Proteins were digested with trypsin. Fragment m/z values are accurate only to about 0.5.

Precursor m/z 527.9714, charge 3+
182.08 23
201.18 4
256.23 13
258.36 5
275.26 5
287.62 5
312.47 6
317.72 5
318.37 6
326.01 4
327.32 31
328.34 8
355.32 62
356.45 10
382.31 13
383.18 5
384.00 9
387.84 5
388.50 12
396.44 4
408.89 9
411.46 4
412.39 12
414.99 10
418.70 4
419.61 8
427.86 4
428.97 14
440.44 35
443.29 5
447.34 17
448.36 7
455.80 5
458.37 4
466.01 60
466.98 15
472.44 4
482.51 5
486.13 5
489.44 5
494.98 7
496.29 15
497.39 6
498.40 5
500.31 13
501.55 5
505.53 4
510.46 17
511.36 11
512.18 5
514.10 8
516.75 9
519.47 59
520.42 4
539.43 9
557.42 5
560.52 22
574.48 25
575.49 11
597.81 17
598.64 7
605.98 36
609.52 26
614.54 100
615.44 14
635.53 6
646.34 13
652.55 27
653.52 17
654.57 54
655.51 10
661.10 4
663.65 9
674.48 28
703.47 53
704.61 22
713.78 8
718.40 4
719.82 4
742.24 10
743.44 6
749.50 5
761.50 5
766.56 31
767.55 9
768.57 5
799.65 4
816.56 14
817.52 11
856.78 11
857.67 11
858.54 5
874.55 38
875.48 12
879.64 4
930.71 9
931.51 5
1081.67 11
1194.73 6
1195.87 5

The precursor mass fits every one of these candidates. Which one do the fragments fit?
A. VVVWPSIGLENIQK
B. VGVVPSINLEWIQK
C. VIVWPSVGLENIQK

B, VGVVPSINLEWIQK. The b and y ion matches total 5 for A, 20 for B and 7 for C.

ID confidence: almost certain, 99%
Marked peaks:
- 256.23: b(3)
- 275.26: y(2)
- 355.32: b(4)
- 356.45: b(4) M+1
- 384.00: b(8)(2+)
- 408.89: y(6)(2+)
- 440.44: b(9)(2+)
- 466.01: y(7)(2+)
- 539.43: b(6)
- 574.48: y(4)
- 575.49: y(4) M+1
- 597.81: b(11)(2+)
- 614.54: y(10)(2+)
- 652.55: b(7)
- 654.57: b(12)(2+)
- 703.47: y(5)
- 704.61: y(5) M+1
- 713.78: y(12)(2+)
- 742.24: y(13)(2+)
- 749.50: b(8)-NH3
- 766.56: b(8)
- 767.55: b(8) M+1
- 816.56: y(6)
- 879.64: b(9)
- 930.71: y(7)
- 1194.73: b(11)
- 1195.87: b(11) M+1